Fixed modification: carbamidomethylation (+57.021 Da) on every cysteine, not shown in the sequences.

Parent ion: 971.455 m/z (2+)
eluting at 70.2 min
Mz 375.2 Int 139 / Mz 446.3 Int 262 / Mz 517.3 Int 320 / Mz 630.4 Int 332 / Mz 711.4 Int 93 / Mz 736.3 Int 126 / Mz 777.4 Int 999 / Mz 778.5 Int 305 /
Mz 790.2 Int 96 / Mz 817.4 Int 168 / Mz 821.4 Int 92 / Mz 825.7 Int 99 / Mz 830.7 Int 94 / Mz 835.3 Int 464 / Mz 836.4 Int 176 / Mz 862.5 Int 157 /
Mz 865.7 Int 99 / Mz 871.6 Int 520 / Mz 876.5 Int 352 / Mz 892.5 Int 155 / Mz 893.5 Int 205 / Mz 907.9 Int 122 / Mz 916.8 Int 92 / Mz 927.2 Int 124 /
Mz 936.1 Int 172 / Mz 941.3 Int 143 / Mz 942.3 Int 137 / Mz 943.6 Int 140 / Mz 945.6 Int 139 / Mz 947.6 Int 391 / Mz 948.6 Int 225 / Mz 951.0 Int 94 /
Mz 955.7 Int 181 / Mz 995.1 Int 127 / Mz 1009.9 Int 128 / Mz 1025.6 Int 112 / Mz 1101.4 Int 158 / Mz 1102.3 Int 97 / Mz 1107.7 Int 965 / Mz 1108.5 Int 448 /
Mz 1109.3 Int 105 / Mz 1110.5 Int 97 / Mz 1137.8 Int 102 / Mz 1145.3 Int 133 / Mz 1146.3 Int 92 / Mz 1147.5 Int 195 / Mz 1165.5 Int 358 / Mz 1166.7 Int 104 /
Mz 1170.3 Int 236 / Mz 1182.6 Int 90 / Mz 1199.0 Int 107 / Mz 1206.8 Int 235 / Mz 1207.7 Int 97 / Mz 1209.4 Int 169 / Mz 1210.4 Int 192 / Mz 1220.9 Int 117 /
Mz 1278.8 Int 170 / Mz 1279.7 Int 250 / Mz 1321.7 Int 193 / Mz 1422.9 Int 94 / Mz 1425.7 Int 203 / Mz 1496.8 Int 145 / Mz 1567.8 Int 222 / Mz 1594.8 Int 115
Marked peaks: {"375.2": "y3", "446.3": "y4", "517.3": "y5", "630.4": "y6", "736.3": "b7", "777.4": "y7", "778.5": "y7+i", "817.4": "b8-H2O", "835.3": "b8", "836.4": "b8+i", "871.6": "y16(2+)", "876.5": "y8", "936.1": "y17(2+)", "947.6": "y9", "948.6": "y9+i", "1107.7": "y10", "1108.5": "y10+i", "1147.5": "b11-H2O", "1165.5": "b11", "1166.7": "b11+i", "1206.8": "y11", "1207.7": "y11+i", "1321.7": "y12", "1422.9": "y13", "1425.7": "b13", "1496.8": "b14", "1567.8": "b15", "1594.8": "y15"}
First choice: AEFGDTDVCAVFLAAAER
Estimated probability: 99%
Alternatives: none found
Calculated monoisotopic mass: 1940.8938 Da; Intensity explained: 64%; Bond coverage: 14 of 17; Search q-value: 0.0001; Protein: Uncharacterized protein (Tb05.1P6.750, Q57ZP8); Protein positions: 276-293; Taxon: Trypanosoma brucei; Measured neutral mass: 1940.895 Da

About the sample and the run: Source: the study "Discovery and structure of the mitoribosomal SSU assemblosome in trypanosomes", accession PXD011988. The biological source of the sample is Trypanosoma brucei brucei TREU927. Recorded for this sample: strain: TREU927; material: affinity-purified mitoribosomal small subunit assembly intermediate. Proteolytic enzyme: trypsin. Which instrument? LTQ Orbitrap Elite. MS2 resolution: low (0.5 m/z tolerance).